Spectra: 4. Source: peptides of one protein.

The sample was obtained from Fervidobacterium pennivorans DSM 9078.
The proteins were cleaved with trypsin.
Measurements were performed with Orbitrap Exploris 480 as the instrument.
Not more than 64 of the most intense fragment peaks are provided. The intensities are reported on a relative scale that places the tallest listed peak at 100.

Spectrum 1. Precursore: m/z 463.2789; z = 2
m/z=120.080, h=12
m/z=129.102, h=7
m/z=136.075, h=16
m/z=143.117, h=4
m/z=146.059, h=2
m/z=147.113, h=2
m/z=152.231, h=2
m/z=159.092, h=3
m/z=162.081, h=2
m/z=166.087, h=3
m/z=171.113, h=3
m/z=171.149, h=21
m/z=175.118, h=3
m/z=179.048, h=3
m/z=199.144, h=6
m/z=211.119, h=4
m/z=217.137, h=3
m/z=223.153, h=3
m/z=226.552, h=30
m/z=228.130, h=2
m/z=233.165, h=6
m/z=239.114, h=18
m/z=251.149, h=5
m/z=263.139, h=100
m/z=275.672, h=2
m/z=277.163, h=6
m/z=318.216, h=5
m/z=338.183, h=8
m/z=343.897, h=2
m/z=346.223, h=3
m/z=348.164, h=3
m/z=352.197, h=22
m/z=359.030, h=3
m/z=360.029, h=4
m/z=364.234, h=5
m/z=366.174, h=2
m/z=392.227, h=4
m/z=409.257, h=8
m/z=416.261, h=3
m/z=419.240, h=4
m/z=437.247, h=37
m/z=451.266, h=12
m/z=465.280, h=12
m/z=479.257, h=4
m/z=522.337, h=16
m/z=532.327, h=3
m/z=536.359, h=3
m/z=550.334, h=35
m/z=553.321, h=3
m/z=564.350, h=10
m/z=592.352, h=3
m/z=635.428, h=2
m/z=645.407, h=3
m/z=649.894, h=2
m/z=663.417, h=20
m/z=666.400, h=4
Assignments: 166.087 = y1 +F, 263.139 = y2 +P, 199.144 = b2 +VV, 437.247 = b4 +TH, 550.334 = b5 +I, 275.672 = b5^2+, 663.417 = b6 +L, 419.240 = b4-H2O, 532.327 = b5-H2O, 645.407 = b6-H2O, 171.149 = a2, 409.257 = a4, 522.337 = a5, 211.119 = internal TH-CO, 223.153 = internal HI-CO, 239.114 = internal TH, 251.149 = internal HI, 338.183 = internal VTH, 352.197 = internal THI, 364.234 = internal HIL, 451.266 = internal VTHI, 465.280 = internal THIL, 120.080 = immonium F
Suggested sequence: VVTHILPF, probability 95%

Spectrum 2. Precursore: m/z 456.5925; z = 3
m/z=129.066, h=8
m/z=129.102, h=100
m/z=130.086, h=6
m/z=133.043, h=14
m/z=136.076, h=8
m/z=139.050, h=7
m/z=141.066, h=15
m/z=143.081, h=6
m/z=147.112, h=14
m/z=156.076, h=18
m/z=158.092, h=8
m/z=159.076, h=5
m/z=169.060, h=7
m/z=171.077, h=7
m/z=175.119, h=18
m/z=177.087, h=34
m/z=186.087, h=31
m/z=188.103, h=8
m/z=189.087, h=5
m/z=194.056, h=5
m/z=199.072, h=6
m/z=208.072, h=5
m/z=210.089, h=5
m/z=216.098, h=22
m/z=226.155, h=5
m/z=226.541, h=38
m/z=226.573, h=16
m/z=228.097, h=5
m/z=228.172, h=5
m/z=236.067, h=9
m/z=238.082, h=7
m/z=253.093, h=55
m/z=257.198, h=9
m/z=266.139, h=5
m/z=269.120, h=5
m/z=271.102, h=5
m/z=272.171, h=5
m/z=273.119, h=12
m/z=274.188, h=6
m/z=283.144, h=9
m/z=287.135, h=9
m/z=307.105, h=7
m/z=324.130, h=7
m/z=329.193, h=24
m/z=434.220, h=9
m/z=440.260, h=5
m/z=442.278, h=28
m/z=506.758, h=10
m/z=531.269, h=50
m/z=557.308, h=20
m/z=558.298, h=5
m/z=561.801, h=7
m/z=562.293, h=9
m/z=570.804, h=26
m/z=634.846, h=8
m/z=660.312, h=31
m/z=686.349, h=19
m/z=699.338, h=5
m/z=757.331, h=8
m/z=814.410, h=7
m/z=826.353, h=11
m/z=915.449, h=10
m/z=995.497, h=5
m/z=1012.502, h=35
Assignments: 175.119 = y1 +R, 272.171 = y2 +P, 329.193 = y3 +G, 442.278 = y4 +L, 557.308 = y5 +D, 686.349 = y6 +E, 814.410 = y7 +Q, 915.449 = y8 +T, 1012.502 = y9 +P, 506.758 = y9^2+, 570.804 = y10^2+ +K, 634.846 = y11^2+ +K, 228.172 = b2 +VK, 158.092 = y1-NH3, 995.497 = y9-NH3, 561.801 = y10-H2O^2+, 562.293 = y10-NH3^2+
Suggested sequence: VKKPTQEDLGPR, probability 99%

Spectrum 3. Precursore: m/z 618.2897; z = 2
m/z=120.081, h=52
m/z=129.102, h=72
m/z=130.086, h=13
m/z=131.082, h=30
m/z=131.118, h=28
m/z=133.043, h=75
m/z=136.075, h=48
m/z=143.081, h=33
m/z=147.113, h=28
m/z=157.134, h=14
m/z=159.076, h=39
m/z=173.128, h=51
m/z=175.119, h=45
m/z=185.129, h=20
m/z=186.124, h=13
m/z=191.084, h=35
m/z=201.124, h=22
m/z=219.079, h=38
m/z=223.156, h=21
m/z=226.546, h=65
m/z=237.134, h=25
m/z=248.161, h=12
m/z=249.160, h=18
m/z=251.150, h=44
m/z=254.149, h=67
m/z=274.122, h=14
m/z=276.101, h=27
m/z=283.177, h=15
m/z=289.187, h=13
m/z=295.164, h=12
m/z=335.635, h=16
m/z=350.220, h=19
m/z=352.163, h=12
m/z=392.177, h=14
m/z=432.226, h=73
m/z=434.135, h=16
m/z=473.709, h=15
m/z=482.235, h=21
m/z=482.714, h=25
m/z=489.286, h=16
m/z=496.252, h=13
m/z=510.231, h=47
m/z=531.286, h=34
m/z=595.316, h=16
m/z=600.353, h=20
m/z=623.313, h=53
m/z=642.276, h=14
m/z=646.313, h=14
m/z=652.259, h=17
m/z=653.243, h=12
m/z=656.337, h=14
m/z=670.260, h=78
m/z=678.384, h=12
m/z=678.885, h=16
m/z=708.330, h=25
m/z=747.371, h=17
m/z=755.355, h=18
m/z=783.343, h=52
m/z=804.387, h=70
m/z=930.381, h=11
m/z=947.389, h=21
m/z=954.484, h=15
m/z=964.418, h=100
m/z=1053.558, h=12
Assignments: 295.164 = y2 +IY, 432.226 = y3 +H, 531.286 = y4 +V, 646.313 = y5 +D, 747.371 = y6 +T, 804.387 = y7 +G, 964.418 = y8 +C(cam), 482.714 = y8^2+, 159.076 = b2 +AS, 473.709 = y8-H2O^2+, 254.149 = b3-H2O, 131.082 = a2, 350.220 = internal VHI, 352.163 = internal DVH, 434.135 = internal C(cam)GTD, 133.043 = immonium C(cam), 136.075 = immonium Y
Suggested sequence: ASIC(cam)GTDVHIY, probability 99%

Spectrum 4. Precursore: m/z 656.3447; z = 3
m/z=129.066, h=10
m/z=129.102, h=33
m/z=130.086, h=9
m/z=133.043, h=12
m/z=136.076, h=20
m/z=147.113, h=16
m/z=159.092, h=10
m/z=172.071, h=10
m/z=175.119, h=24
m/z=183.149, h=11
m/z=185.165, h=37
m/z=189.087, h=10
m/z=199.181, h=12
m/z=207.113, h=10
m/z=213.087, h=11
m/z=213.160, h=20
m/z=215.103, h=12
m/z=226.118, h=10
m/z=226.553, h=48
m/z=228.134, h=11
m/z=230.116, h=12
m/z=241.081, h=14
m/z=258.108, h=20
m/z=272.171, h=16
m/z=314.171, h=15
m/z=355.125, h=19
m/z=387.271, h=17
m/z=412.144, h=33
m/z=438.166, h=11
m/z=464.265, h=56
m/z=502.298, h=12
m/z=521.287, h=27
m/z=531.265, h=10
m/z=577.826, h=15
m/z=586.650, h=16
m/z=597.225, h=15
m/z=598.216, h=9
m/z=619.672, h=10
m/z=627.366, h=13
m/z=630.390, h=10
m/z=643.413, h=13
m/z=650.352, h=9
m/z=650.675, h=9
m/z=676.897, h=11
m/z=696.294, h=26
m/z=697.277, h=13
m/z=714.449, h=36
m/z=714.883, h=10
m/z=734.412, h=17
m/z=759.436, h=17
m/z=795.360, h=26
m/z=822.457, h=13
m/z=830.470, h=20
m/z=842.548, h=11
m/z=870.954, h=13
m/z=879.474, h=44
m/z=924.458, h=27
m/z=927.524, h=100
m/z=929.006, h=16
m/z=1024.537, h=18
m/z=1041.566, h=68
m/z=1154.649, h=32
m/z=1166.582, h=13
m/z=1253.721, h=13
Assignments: 175.119 = y1 +R, 387.271 = y3 +LV, 502.298 = y4 +D, 630.390 = y5 +K, 759.436 = y6 +E, 830.470 = y7 +A, 927.524 = y8 +P, 464.265 = y8^2+, 1041.566 = y9 +N, 521.287 = y9^2+, 1154.649 = y10 +I, 577.826 = y10^2+, 1253.721 = y11 +V, 627.366 = y11^2+, 676.897 = y12^2+ +V, 734.412 = y13^2+ +D, 258.108 = b2 +QE, 1024.537 = y9-NH3, 241.081 = b2-NH3, 355.125 = b3-NH3, 412.144 = b4-NH3, 597.225 = b6-H2O, 696.294 = b7-H2O, 697.277 = b7-NH3, 795.360 = b8-H2O, 230.116 = a2, 129.066 = internal GA, 172.071 = internal NG, 185.165 = internal VI-CO, 213.160 = internal VI, 215.103 = internal DV, 228.134 = internal IN, 314.171 = internal DVV
Suggested sequence: QENGADVVINPAEKDLVR, probability 99%

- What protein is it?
  Theronine dehydrogenase-like Zn-dependent dehydrogenase (Ferpe_1637, H9UDV2).

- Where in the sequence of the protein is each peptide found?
  VKKPTQEDLGPR (27-38), ASICGTDVHIY (47-57), QENGADVVINPAEKDLVR (217-234), VVTHILPF (324-331).

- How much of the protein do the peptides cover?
  Of 354 residues, they cover 49 (14%).